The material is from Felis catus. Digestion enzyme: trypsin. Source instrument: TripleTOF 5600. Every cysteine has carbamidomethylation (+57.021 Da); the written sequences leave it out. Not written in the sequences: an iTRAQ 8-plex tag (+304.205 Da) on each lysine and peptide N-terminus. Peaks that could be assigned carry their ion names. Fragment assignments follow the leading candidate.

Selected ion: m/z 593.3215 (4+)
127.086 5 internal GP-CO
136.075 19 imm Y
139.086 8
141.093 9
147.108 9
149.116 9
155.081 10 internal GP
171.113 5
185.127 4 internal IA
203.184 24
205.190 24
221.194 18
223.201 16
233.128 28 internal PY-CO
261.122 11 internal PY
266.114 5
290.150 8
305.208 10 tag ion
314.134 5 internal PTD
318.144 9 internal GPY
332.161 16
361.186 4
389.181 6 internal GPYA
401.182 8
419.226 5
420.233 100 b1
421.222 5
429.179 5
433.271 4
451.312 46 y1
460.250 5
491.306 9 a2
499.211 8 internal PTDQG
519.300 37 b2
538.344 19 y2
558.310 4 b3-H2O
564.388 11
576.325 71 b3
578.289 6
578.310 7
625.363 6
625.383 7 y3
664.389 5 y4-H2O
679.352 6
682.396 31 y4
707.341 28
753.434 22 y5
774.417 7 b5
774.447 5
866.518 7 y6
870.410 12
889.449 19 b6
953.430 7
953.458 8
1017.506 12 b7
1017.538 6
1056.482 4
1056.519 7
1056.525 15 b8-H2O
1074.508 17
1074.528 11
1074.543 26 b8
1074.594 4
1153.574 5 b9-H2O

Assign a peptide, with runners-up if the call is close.
DVGPTDQGPYAVIAGSSK, probability 99%